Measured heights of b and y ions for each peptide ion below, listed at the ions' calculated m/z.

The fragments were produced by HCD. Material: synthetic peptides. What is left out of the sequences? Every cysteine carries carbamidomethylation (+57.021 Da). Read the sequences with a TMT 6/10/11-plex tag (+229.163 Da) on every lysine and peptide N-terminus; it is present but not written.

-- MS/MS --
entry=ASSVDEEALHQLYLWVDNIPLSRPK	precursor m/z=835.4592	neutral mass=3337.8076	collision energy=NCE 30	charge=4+
(376.276,10) = y1
(463.803,20) = y6++
(577.366,40) = y8++
(634.820,40) = b10++
(684.414,20) = y10++
(689.367,20) = b5
(698.849,100) = b11++
(736.755,50) = y16+++
(755.391,60) = b12++
(777.454,60) = y11++
(818.409,20) = b6
(833.996,50) = y12++
(836.923,40) = b13++
(893.465,40) = b14++
(915.527,90) = y13++
(926.598,40) = y6
(947.452,20) = b7
(972.069,90) = y14++
(1018.489,40) = b8
(1036.099,60) = y15++
(1093.552,10) = b17++
(1104.628,30) = y16++
(1131.573,60) = b9

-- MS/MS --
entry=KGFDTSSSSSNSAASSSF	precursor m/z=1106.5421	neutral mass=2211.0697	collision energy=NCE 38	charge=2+
(166.086,16) = y1
(253.118,21) = y2
(427.182,2) = y4
(587.428,26) = b1
(644.450,6) = b2
(678.364,26) = b9++
(721.880,30) = b10++
(778.901,100) = b11++
(822.417,61) = b12++
(857.936,39) = b13++
(893.455,17) = b14++
(906.545,54) = b4
(936.971,3) = b15++
(1007.593,9) = b5
(1094.625,9) = b6
(1181.657,10) = b7
(1268.689,3) = b8
(1355.721,6) = b9
(1442.753,3) = b10
(1556.796,4) = b11

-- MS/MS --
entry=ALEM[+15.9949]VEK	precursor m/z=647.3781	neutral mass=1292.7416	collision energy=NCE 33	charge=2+
(301.207,100) = b1
(376.276,81) = y1
(414.291,67) = b2
(505.318,37) = y2
(543.334,84) = b3
(604.387,38) = y3
(690.369,19) = b4
(751.422,23) = y4
(789.438,9) = b5
(880.465,17) = y5
(918.480,12) = b6
(993.549,17) = y6

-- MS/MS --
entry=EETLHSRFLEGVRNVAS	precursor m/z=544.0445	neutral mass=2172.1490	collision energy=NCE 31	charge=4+
(106.050,26) = y1
(177.087,9) = y2
(359.213,2) = b1
(410.554,2) = b8+++
(420.227,5) = b5++
(448.249,5) = b9+++
(488.255,12) = b2
(491.264,30) = y13+++
(510.270,5) = b11+++
(546.299,5) = y5
(589.303,30) = b3
(595.327,5) = b13+++
(615.327,7) = b8++
(624.346,7) = y11++
(633.341,44) = b14+++
(666.364,100) = b15+++
(667.862,33) = y12++
(671.869,2) = b9++
(690.043,95) = b16+++
(702.389,28) = y7
(736.392,40) = y13++
(764.901,5) = b11++
(792.934,2) = y14++
(831.432,2) = y8

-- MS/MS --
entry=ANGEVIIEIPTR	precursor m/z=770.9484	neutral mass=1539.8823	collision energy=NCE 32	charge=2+
(175.119,33) = y1
(301.207,33) = b1
(373.219,33) = y3
(415.250,17) = b2
(486.303,100) = y4
(601.314,33) = b4
(615.346,8) = y5
(700.383,42) = b5
(728.430,8) = y6
(813.467,50) = b6
(841.514,17) = y7
(926.551,25) = b7
(940.583,17) = y8
(1055.593,75) = b8
(1126.647,17) = y10
(1168.677,25) = b9
(1240.690,25) = y11

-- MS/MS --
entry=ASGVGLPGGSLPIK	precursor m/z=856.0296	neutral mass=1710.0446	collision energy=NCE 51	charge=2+
(301.207,56) = b1
(376.276,65) = y1
(388.239,51) = b2
(445.261,100) = b3
(489.360,10) = y2
(544.329,57) = b4
(586.413,32) = y3
(601.351,98) = b5
(699.497,2) = y4
(714.435,22) = b6
(868.509,2) = b8
(925.530,1) = b9
(1012.562,2) = b10

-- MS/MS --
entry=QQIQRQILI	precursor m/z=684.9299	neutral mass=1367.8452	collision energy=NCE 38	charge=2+
(132.102,14) = y1
(245.186,26) = y2
(358.229,66) = b1
(442.269,87) = b5++
(486.287,48) = b2
(506.298,98) = b6++
(562.841,100) = b7++
(599.371,67) = b3
(619.383,100) = b8++
(727.430,37) = b4
(770.488,27) = y6
(1011.631,28) = y8

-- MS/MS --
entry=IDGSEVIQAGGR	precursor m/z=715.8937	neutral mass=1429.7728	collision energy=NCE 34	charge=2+
(175.119,25) = y1
(343.254,50) = b1
(458.281,100) = b2
(700.410,25) = y7
(731.377,38) = b5
(830.446,50) = b6
(943.530,25) = b7
(973.506,75) = y10
(1071.588,12) = b8
(1088.533,38) = y11

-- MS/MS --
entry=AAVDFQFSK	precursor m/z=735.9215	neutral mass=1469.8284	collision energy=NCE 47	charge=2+
(301.207,100) = b1
(372.244,94) = b2
(376.276,22) = y1
(463.308,26) = y2
(471.313,23) = b3
(586.340,93) = b4
(610.376,14) = y3
(733.408,11) = b5
(738.435,4) = y4
(861.467,7) = b6
(885.503,5) = y5
(1000.530,2) = y6